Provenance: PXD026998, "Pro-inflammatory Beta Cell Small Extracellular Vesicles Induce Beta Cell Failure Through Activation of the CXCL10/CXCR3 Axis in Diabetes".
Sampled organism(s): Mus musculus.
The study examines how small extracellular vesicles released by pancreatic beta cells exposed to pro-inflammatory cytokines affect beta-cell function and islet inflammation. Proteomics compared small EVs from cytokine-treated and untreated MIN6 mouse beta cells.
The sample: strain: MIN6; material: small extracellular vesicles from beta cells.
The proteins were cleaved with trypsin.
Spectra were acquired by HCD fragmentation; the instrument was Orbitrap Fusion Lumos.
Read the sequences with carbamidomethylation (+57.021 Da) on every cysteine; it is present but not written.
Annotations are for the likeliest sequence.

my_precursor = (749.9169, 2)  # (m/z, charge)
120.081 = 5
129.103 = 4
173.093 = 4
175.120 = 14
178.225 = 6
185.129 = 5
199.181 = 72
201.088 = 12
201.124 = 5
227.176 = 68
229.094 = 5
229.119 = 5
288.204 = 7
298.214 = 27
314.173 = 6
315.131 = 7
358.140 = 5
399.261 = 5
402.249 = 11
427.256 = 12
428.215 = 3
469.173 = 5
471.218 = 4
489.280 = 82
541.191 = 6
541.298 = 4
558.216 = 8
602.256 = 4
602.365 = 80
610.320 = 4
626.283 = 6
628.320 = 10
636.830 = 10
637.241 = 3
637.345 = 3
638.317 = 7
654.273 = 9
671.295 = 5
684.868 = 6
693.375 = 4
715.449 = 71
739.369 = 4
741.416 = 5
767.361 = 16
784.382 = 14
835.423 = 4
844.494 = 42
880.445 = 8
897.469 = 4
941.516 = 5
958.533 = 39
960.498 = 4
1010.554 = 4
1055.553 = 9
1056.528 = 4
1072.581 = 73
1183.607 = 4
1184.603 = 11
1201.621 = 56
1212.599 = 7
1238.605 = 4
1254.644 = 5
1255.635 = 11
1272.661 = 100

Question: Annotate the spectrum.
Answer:
| m/z | ion |
|---|---|
| 173.093 | AE-CO internal |
| 175.120 | y1 |
| 185.129 | LA internal |
| 199.181 | a2 |
| 201.088 | AE internal |
| 201.124 | IS internal |
| 227.176 | b2 |
| 229.094 | NN internal |
| 288.204 | y2 |
| 298.214 | b3 |
| 314.173 | LAE internal |
| 315.131 | AEN internal |
| 358.140 | ENN internal |
| 399.261 | a4 |
| 402.249 | y3 |
| 427.256 | b4 |
| 428.215 | LAEN internal |
| 471.218 | NNEI internal |
| 489.280 | y4 |
| 541.298 | b5 |
| 602.365 | y5 |
| 628.320 | y11-NH3++ |
| 636.830 | y11++ |
| 638.317 | b6-NH3 |
| 684.868 | y12-NH3++ |
| 693.375 | y12++ |
| 715.449 | y6 |
| 767.361 | b7-NH3 |
| 784.382 | b7 |
| 844.494 | y7 |
| 880.445 | b8-NH3 |
| 897.469 | b8 |
| 941.516 | y8-NH3 |
| 958.533 | y8 |
| 1010.554 | b9 |
| 1055.553 | y9-NH3 |
| 1072.581 | y9 |
| 1183.607 | y10-H2O |
| 1184.603 | y10-NH3 |
| 1201.621 | y10 |
| 1254.644 | y11-H2O |
| 1255.635 | y11-NH3 |
| 1272.661 | y11 |

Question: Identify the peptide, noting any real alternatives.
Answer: LLAENNEIISNIR
Certainty: 0.99

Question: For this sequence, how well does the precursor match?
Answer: Using the theoretical m/z of 749.9148, one obtains an error of +2.8 ppm.